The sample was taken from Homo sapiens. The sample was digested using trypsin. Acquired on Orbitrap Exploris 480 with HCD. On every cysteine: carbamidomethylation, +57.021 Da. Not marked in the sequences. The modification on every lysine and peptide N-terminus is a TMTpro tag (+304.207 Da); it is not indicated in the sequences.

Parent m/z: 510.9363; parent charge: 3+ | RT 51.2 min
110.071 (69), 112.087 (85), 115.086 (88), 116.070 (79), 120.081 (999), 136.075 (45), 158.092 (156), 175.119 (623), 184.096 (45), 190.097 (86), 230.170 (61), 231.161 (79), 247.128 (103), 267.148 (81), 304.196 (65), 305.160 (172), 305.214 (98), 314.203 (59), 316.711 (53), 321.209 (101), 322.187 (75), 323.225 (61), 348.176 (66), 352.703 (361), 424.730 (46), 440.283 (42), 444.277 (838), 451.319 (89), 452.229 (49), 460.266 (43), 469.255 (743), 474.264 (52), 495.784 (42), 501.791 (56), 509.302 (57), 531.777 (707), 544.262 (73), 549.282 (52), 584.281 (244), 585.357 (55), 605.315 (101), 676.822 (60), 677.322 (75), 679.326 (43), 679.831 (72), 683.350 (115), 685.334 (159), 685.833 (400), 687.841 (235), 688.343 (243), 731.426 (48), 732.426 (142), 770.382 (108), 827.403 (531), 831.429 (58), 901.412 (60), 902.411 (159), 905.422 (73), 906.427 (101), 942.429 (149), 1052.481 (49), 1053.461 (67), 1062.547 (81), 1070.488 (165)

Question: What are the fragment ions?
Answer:
mz,ion
175.119,y1+ +R
322.187,y2+ +F
469.255,y3+ +F
584.281,y4+ +D
683.350,y5+ +V
770.382,y6+ +S
827.403,y7+ +G
942.429,y8+ +D
1070.488,y9+ +Q
231.161,b1++ +R
352.703,b3++ +QD
424.730,b5++ +GS
474.264,b6++ +V
1062.547,b7+ +D
531.777,b7++
605.315,b8++ +F
158.092,y1-NH3+
305.160,y2-NH3+
452.229,y3-NH3+
1052.481,y9-H2O+
1053.461,y9-NH3+
831.429,b5-NH3+
112.087,R-NH3 immonium
120.081,F immonium
305.214,whole tag

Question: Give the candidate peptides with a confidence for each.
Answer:
  RQDGSVDFFR (confidence 99%)